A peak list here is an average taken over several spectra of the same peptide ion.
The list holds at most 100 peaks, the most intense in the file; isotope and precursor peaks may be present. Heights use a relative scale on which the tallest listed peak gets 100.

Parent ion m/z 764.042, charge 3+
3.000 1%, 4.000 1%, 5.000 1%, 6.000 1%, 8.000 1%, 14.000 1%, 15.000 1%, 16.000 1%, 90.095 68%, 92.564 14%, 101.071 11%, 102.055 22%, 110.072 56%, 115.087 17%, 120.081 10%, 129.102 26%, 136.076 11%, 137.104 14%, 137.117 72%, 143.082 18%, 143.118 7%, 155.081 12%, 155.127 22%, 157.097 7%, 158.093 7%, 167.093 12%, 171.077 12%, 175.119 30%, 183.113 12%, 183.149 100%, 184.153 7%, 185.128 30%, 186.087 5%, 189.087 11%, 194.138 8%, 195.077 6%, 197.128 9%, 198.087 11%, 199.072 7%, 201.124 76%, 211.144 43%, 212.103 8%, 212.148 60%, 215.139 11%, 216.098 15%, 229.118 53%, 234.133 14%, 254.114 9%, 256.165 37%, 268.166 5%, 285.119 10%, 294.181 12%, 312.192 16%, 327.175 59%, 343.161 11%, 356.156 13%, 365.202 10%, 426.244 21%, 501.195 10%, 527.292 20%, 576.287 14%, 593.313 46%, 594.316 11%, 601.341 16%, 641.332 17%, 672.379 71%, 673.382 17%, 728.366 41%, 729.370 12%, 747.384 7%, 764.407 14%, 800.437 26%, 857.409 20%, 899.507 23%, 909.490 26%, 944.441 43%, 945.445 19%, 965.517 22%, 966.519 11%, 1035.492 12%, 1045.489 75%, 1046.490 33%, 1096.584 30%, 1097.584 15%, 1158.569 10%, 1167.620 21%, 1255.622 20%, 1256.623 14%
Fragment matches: 155.127 = y1, 212.148 = y2, 327.175 = y3, 426.244 = y4, 527.292 = y5, 641.332 = y6, 728.366 = y7, 857.409 = y8, 944.441 = y9, 1045.489 = y10, 1158.569 = y11, 1255.622 = y12, 229.118 = b2, 343.161 = b3, 593.313 = b5, 747.384 = b7, 1035.492 = b10, 137.117 = y1-H2O, 194.138 = y2-H2O, 576.287 = b5-NH3, 201.124 = a2, 155.081 = PG internal, 171.077 = TS-H2O internal, 183.149 = PI-CO internal, 189.087 = TS internal, 197.128 = IT-H2O internal, 198.087 = NT-H2O internal, 211.144 = PI internal, 212.103 = NP internal, 215.139 = IT internal, 216.098 = NT internal, 294.181 = PIT-H2O internal, 312.192 = PIT internal, 356.156 = PGNS internal, 365.202 = NK[Label:13C(6)15N(2)]N internal, 102.055 = immonium E, 184.153 = PI-CO internal M+1, 594.316 = b5 M+1, 729.370 = y7 M+1, 945.445 = y9 M+1, 1046.490 = y10 M+1, 1256.623 = y12 M+1
ID: VENK[Label:13C(6)15N(2)]NPGNSSPITSESNTVDGK[Label:13C(6)15N(2)]
Match confidence: confident
Modifications: a heavy SILAC label on K4 and a heavy SILAC label on K22
Chemical formula: C80[13C]12H152N24[15N]4O39
Monoisotopic mass: 2289.1055 Da
Protein: Colicin I receptor (cirA, P17315)
Position in protein: 299-320
Protein's organism: Escherichia coli
Residues whose order the peaks leave open: V1-E2, K4-N5, P6-G7, N8-S10

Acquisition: organism=Escherichia coli. Fragment ions were generated by HCD.